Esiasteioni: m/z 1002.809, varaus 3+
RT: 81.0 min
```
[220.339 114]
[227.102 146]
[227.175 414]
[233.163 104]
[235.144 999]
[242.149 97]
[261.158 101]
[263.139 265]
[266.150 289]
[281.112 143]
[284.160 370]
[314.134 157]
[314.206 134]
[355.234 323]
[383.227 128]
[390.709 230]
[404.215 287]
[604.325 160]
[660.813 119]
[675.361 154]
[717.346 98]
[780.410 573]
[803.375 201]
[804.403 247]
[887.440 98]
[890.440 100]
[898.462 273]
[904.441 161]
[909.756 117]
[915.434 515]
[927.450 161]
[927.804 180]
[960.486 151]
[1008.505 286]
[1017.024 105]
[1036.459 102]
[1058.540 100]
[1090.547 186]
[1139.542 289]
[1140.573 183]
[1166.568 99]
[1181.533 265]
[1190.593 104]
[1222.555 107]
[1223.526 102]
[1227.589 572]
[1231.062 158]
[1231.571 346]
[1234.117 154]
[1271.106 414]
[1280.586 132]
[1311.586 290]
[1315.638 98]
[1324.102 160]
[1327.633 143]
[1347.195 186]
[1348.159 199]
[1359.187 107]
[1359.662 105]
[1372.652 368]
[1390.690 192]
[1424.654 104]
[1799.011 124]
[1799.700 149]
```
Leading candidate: YVPSVVCLQQVCHQIGD(-h2o)M(ox)GFEASIAEGK [very low]
Neutral mass: 3005.405 Da
Peak assignments: 235.14 a2 | 263.14 b2 | 266.15 int(VPS-H2O) | 284.16 int(VPS) | 383.23 int(VPSV) | 404.22 y4 | 604.33 y6 | 675.36 y7 | 804.40 y8 | 915.43 y26(3+) | 1008.51 y10 | 1181.53 y22(2+) | 1222.56 y23-NH3(2+) | 1231.06 y23(2+) | 1231.57 y23(2+) 13C | 1280.59 y24(2+) | 1324.10 y25(2+) | 1372.65 y26(2+)

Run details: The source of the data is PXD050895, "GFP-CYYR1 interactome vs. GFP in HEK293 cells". Taxonomy: Homo sapiens. Conditions of this sample: strain: HEK293; material: cell lysate; extract: GFP-Trap affinity pull-down. Digested with trypsin. Mass spectrometer: Q Exactive HF-X. Fragmentation method: HCD.